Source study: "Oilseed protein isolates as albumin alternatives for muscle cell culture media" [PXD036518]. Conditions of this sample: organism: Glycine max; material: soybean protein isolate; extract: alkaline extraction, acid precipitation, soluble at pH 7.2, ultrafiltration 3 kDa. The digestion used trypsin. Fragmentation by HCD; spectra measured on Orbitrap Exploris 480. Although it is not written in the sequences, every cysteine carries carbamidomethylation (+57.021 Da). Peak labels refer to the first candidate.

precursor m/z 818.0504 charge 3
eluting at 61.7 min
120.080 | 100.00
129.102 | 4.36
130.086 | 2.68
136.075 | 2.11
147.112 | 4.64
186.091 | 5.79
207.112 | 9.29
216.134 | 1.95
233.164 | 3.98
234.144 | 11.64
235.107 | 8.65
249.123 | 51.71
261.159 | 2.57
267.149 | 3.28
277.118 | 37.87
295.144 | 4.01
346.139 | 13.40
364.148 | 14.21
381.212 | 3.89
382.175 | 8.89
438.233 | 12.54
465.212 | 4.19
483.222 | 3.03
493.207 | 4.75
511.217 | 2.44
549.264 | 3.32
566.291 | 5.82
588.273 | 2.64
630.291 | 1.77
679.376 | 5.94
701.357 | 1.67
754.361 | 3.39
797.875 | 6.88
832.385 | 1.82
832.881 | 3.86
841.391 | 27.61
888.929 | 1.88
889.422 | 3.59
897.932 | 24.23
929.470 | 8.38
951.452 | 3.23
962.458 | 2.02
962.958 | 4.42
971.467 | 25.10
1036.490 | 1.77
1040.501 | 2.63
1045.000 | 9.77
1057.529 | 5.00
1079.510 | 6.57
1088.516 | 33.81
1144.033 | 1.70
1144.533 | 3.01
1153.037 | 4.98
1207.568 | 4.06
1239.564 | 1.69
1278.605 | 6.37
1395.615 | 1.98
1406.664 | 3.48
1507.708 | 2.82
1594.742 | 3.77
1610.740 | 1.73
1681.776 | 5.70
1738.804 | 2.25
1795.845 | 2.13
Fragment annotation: none
Best hit: no peptide assigned
Measured neutral mass: 2451.129 Da